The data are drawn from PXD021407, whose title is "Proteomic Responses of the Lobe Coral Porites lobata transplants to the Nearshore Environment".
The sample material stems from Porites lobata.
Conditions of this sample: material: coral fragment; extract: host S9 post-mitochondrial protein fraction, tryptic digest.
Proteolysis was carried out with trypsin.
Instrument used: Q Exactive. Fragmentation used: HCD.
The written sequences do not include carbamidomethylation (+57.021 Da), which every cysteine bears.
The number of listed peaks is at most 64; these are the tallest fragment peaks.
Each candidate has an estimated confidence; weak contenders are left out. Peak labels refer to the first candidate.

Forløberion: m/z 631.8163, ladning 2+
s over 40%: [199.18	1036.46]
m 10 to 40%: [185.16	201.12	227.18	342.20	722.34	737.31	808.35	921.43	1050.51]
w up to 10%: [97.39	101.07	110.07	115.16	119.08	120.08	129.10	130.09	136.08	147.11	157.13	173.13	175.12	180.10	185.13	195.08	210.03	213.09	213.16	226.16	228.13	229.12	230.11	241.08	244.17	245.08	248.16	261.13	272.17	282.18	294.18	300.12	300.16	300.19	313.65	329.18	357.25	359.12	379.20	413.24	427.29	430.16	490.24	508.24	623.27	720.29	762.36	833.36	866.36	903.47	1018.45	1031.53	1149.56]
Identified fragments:
m/z 147.11: y1
m/z 248.16: y2
m/z 379.20: y3
m/z 508.24: y4
m/z 623.27: y5
m/z 737.31: y6
m/z 808.35: y7
m/z 921.43: y8
m/z 1036.46: y9
m/z 227.18: b2
m/z 342.20: b3
m/z 129.10: y1-H2O
m/z 130.09: y1-NH3
m/z 490.24: y4-H2O
m/z 720.29: y6-NH3
m/z 1018.45: y9-H2O
m/z 199.18: a2
m/z 157.13: internal LA-CO
m/z 185.13: internal LA
m/z 201.12: internal ID-CO
m/z 229.12: internal ID
m/z 245.08: internal DE
m/z 300.16: internal DLA
m/z 359.12: internal NDE
m/z 413.24: internal IDLA
m/z 430.16: internal ANDE
Putative peptide: LIDLANDEMTK
Conf.: 99%
Formula: C53H91N13O20S; Precursor mass error: -3.4 ppm; Matched intensity: 66%; Bonds covered: 9 of 10; From protein: Protein disulfide-isomerase (PLOB_00012322, A0ABN8QYD3); Neutral mass: 1261.618 Da